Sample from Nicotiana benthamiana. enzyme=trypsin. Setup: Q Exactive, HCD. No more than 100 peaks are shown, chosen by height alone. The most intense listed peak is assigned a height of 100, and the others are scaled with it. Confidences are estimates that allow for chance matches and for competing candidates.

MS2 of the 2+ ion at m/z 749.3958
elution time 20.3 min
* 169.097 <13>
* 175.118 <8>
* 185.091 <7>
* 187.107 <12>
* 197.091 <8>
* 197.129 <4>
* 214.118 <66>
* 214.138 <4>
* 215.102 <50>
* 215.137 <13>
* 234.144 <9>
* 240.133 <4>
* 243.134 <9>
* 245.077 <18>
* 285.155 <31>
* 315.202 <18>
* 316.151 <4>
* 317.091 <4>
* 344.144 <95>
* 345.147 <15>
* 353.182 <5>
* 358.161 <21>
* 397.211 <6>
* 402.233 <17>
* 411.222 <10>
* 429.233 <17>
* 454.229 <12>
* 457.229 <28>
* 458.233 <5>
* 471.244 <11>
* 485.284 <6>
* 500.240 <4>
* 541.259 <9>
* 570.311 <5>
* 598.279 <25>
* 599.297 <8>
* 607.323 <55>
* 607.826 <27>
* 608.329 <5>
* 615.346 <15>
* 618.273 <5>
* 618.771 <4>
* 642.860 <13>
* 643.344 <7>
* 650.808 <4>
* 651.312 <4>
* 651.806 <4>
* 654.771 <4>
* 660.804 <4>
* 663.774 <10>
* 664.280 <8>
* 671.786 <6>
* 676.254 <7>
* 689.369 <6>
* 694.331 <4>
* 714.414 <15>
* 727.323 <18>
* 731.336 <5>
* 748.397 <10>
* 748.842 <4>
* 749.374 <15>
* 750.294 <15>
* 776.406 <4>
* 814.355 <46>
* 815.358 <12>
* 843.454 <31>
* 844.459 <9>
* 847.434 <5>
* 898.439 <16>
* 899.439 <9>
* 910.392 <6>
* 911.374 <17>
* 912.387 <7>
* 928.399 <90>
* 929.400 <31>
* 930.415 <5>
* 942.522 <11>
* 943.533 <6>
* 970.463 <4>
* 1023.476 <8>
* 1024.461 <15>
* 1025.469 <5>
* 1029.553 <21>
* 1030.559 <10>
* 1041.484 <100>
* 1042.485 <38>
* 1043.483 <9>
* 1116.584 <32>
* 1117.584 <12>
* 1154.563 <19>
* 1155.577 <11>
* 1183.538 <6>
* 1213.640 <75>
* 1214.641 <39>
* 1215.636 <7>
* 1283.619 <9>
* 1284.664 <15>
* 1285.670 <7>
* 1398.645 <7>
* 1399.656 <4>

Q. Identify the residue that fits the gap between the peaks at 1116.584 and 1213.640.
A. Difference 97.056, in line with proline (P) (residue mass 97.053).

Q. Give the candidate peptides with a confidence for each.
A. VNAPSSVEVNVSPAK
ID confidence: 99%

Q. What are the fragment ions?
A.
315.202,y3
402.233,y4
615.346,y6
714.414,y7
843.454,y8
942.522,y9
1029.553,y10
1116.584,y11
1213.640,y12
607.323,y12^2
1284.664,y13
214.118,b2
285.155,b3
197.091,b2-NH3
316.151,SVE internal
607.826,y12^2 isotope
608.329,y12^2 2nd isotope
844.459,y8 isotope
943.533,y9 isotope
1030.559,y10 isotope
1117.584,y11 isotope
1214.641,y12 isotope
1215.636,y12 2nd isotope
1285.670,y13 isotope

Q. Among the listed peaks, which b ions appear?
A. b2 and b3.